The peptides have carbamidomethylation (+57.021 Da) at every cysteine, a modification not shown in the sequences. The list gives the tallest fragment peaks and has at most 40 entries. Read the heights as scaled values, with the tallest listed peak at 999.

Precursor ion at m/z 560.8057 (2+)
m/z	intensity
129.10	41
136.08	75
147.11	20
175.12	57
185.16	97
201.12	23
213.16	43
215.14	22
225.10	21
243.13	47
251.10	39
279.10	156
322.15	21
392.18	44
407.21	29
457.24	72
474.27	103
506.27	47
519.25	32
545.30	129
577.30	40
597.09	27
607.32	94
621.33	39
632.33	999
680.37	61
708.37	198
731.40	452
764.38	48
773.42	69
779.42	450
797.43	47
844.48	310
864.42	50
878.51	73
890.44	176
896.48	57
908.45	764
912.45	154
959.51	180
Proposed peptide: VLEATTVMTR
How sure: very strong, 99%
Monoisotopic mass: 1119.5958 Da | Precursor mass error: +0.9 ppm | Protein: Single-stranded DNA binding protein Ssb-like OB fold domain-containing protein (CHLRE_03g208000v5, A8IX19) | Taxon: Chlamydomonas reinhardtii
Ion assignments: 175.12 = y1 | 407.21 = y3 | 506.27 = y4 | 607.32 = y5 | 708.37 = y6 | 779.42 = y7 | 908.45 = y8 | 213.16 = b2 | 890.44 = y8-18 | 185.16 = a2

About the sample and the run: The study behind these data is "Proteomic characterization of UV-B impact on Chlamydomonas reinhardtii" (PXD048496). Species sampled: Chlamydomonas reinhardtii. Proteins were digested with trypsin. Run on Q Exactive HF.